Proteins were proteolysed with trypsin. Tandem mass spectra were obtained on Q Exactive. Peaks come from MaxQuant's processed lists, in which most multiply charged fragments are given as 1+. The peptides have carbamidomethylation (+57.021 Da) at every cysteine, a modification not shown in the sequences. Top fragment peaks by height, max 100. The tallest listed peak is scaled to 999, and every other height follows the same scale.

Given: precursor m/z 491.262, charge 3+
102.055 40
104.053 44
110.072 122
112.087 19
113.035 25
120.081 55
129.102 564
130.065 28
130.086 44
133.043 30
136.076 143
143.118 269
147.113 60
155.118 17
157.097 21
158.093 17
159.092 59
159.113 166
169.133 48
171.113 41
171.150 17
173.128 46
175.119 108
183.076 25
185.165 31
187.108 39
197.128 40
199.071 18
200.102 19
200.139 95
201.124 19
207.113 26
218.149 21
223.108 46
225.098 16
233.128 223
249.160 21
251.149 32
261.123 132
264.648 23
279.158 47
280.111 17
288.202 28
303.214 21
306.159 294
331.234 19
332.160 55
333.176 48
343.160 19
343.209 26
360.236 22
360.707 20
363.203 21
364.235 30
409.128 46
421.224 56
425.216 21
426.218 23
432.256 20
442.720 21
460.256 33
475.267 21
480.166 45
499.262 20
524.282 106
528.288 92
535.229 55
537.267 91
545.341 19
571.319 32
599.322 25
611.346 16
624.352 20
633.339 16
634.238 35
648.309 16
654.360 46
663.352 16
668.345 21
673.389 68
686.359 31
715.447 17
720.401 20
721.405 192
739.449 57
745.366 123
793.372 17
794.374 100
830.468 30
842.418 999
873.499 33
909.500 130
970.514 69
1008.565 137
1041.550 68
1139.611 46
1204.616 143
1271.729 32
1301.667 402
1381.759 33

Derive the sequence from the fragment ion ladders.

The neutral mass is 1470.764 Da for the 3+ precursor at m/z 491.262.

Stepping through the y ions from the C-terminus, beginning from water plus a proton (19.018):
y1 175.119: +156.101 = R
y2 306.159: +131.040 = M
y4 535.229: +229.070 = a gap consistent with D + N
y5 648.309: +113.080 = L/I
y6 745.366: +97.057 = P
y7 842.418: +97.052 = P
y8 970.514: +128.096 = K
y9 1041.550: +71.036 = A
y10 1204.616: +163.066 = Y
y11 1301.667: +97.051 = P
Difference between MH+ and the last y ion: 170.10 = a gap consistent with A + V, or G + L/I

From these steps alone: (170.10 Da)PYAKPPL(229.070 Da)MR. Each L may be isoleucine.

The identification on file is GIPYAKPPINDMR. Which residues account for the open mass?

170.10: GI, 170.106 by calculation
229.070: ND, 229.070 by calculation
The peptide's calculated mass is 1470.765 Da.

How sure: 0.99
Ion assignments:
175.119  y1
306.159  y2
535.229  y4
648.309  y5
745.366  y6
842.418  y7
970.514  y8
1041.550  y9
1204.616  y10
1301.667  y11
171.113  b2
158.093  y1-NH3
143.118  a2
332.160  int(PYA)
343.160  int(IND)
363.203  int(YAK)
460.256  int(PYAK)
537.267  int(PPIND)
654.360  int(PYAKPP)
104.053  immonium M
112.087  immonium R-NH3
136.076  immonium Y